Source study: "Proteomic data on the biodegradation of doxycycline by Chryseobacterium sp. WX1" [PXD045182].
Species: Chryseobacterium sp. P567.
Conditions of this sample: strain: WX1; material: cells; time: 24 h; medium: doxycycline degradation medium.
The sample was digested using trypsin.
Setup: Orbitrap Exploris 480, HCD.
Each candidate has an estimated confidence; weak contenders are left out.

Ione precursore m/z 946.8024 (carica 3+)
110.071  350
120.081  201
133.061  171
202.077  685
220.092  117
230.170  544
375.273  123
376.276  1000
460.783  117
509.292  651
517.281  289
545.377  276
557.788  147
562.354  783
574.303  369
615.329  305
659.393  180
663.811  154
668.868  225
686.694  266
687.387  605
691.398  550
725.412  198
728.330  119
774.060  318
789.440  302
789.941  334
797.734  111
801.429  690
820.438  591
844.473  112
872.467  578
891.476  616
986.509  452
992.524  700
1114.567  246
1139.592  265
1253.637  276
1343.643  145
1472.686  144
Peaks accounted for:
120.081: imm F
230.170: whole tag
376.276: y1
517.281: b3
562.354: y2
574.303: b4
659.393: a5
687.387: b5
691.398: y3
801.429: b6
820.438: y4
844.473: a7
872.467: b7
891.476: y5
986.509: b8
992.524: y6
1114.567: b9
1139.592: y7
1253.637: y8
1343.643: b11
1472.686: b12
Best match: [+229.1629]-GTEGLNANQNDELNFTAEEWK[+229.1629] [near certain]
Chemical formula: C117[13C]8H190N30[15N]2O43
Calculated monoisotopic mass: 2837.3874 Da
Mass error: -0.7 ppm
Intensity explained: 65%
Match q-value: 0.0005
Precursor neutral mass: 2837.385 Da
Stretches of unproven order: G1-E3, N10-D11